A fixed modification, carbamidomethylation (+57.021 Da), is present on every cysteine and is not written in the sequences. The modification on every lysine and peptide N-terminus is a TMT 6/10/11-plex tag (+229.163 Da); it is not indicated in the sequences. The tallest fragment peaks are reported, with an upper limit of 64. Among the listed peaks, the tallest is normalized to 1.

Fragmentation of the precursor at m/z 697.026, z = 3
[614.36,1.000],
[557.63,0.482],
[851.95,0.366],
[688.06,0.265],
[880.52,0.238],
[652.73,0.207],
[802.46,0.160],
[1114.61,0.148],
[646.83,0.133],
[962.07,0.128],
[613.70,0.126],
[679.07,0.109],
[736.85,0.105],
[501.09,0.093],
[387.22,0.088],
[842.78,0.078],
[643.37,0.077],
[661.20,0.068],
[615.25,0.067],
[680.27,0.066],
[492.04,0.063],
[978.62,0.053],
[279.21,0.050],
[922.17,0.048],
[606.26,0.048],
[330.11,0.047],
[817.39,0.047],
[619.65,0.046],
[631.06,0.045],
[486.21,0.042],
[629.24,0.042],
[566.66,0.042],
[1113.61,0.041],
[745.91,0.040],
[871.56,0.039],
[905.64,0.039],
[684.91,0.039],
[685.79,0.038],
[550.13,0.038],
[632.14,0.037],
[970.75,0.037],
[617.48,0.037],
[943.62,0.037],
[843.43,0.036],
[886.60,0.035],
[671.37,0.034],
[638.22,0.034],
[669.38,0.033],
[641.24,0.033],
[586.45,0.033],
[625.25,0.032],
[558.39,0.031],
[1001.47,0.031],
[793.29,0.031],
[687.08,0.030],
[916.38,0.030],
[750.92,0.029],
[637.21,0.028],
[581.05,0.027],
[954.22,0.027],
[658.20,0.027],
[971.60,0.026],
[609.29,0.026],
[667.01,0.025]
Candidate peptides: {"GGCEAIVDTGTSLLVGPVD": 0.90}
Chemical formula: C86[13C]4H150N21[15N]O32S
Monoisotopic mass: 2088.0612 Da
Share of listed intensity explained: 30%
Cleavages seen: 5 of 18
Source protein: Cathepsin D (Ctsd, P24268)
Taxon: Rattus norvegicus
Observed mass: 2088.056 Da
Specificity: one end was not made by the enzyme
Order not shown by the fragments: G1-I6, D8-L14, P17-D19
Assignments: {"y3": 330.11, "y4": 387.22, "b9-H2O++": 557.63, "b13-H2O++": 736.85, "b14++": 802.46, "b6": 817.39, "b15++": 851.95, "b16++": 880.52, "b7": 916.38, "b9-H2O": 1114.61}

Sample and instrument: Source organism: Rattus norvegicus. Sample details: strain: Han Wistar (RjHan:WI); time: 12 weeks on diet; diet: CDAA and CSAA animals mixed in one TMT plex. Digested with trypsin. Spectra were acquired by CID fragmentation; the instrument was Orbitrap Fusion Lumos. Fragments were measured at unit resolution, so match them within 0.5 m/z.